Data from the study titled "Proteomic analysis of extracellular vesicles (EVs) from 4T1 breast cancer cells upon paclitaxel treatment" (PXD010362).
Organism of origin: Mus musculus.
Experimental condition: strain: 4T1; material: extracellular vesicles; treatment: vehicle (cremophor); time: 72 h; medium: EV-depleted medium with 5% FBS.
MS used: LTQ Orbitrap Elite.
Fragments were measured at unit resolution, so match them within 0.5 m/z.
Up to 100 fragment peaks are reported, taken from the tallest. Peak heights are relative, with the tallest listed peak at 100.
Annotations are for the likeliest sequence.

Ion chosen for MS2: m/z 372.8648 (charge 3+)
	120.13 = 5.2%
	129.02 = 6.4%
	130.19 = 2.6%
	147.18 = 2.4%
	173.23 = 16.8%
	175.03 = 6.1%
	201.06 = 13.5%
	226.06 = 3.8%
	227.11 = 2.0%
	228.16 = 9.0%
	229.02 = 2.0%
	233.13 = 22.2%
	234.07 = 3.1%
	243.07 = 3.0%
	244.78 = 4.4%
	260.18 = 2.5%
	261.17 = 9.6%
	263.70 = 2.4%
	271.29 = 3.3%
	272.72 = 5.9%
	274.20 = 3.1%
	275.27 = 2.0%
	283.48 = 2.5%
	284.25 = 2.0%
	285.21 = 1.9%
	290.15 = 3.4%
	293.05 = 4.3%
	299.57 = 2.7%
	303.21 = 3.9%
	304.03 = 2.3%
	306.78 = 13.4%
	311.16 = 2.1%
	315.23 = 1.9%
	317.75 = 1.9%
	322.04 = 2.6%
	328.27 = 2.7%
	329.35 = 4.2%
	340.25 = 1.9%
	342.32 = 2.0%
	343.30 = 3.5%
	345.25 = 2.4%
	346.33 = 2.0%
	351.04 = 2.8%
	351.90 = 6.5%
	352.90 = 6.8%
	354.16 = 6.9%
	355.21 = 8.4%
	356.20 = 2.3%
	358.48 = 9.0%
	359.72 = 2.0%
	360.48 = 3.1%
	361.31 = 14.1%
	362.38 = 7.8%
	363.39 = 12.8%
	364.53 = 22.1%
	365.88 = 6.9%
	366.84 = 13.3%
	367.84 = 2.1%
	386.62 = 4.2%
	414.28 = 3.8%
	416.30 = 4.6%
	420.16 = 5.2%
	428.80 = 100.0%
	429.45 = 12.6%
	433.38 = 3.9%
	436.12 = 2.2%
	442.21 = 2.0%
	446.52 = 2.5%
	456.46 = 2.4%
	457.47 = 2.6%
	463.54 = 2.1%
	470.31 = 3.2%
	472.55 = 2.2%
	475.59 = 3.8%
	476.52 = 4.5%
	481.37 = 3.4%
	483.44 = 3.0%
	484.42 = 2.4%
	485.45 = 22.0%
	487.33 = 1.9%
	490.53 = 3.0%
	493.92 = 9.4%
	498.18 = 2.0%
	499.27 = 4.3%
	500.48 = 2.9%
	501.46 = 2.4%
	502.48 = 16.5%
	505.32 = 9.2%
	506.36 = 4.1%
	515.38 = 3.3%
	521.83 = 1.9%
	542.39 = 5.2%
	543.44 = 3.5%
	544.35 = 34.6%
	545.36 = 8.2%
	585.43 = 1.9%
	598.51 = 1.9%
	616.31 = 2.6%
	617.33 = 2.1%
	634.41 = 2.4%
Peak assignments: none made
Top candidate: unidentified
Precursor neutral mass: 1115.573 Da